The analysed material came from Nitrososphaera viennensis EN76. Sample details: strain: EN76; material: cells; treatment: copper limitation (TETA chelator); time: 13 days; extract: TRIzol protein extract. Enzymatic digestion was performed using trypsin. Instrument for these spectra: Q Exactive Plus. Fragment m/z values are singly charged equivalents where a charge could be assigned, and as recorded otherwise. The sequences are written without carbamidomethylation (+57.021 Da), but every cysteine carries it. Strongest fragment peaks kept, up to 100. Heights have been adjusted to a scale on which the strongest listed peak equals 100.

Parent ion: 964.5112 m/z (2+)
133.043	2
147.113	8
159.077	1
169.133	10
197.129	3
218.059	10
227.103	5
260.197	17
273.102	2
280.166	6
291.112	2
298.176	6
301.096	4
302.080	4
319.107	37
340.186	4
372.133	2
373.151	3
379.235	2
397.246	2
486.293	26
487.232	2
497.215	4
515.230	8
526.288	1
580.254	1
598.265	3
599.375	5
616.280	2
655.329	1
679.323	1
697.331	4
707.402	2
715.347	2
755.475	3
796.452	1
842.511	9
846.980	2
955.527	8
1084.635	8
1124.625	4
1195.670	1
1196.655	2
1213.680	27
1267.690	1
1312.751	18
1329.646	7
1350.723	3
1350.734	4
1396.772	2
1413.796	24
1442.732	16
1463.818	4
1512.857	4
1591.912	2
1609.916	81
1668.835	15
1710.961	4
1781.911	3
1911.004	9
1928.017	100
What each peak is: a1 133.043 | y1 147.113 | GT internal 159.077 | PV-CO internal 169.133 | PV internal 197.129 | b2 218.059 | PE internal 227.103 | y2 260.197 | TPV-H2O internal 280.166 | a3 291.112 | TPV internal 298.176 | b3-H2O 301.096 | b3 319.107 | LPE internal 340.186 | PVTV internal 397.246 | y4 486.293 | a5 487.232 | b5-H2O 497.215 | b5 515.230 | PVTVE internal 526.288 | b6-H2O 598.265 | y5 599.375 | b6 616.280 | PVTVEE internal 655.329 | b7-H2O 697.331 | y12++ 707.402 | b7 715.347 | y6 755.475 | y14-H2O++ 796.452 | y7 842.511 | y15-H2O++ 846.980 | y9 1084.635 | y10-H2O 1195.670 | y10-NH3 1196.655 | y10 1213.680 | y11 1312.751 | b12 1329.646 | y12-NH3 1396.772 | y12 1413.796 | b13 1442.732 | y13 1512.857 | y14-H2O 1591.912 | y14 1609.916 | b15 1668.835 | y15 1710.961 | b16 1781.911 | prec 1928.017
ID: CGTPVTVEELSRLPEIK (0.99)
Modifications: only the fixed ones
Share of listed intensity explained: 91%
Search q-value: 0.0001
Source protein: DNA-directed RNA polymerase subunit Rpo12 (rpoP, A0A060HJI9)
Residues: 18-34
Species: Nitrososphaera viennensis
Residues the ladder does not order: C1-G2, E9-L10, P14-E15